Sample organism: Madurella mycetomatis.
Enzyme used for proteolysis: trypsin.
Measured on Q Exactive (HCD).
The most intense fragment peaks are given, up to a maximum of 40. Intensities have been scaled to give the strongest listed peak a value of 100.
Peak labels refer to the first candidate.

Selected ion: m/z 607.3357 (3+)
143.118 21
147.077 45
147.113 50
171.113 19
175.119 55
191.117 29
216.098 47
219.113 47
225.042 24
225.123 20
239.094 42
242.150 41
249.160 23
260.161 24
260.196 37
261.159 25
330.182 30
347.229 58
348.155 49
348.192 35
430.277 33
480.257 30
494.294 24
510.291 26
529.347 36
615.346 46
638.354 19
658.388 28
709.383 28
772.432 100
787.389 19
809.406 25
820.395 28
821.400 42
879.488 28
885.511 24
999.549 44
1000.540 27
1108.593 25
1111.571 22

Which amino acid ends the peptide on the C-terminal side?
Lysine, written K.

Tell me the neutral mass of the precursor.
(m/z − 1.00728) × 3 = 1818.985 Da.

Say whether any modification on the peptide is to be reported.
No modification to report.

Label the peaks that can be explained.
147.113	y1+ +K
260.196	y2+ +I
347.229	y3+ +S
510.291	y4+ +Y
638.354	y5+ +Q
709.383	y6+ +A
879.488	y8+ +GL
1108.593	y10+ +TQ
242.150	b2+ +IQ
225.123	b2-NH3+
348.192	b7-NH3++

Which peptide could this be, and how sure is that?
IQAVGDKTQGLAQYSIK
ID confidence: confident

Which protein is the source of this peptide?
T-complex protein 1 subunit theta (MMYC01_200270, A0A175WI89), residues 423 to 439.

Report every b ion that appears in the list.
b2.

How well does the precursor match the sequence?
Using the theoretical m/z of 607.3353, one obtains an error of +0.7 ppm.

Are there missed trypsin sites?
The missed-cleavage count is 1, with no cut after K7.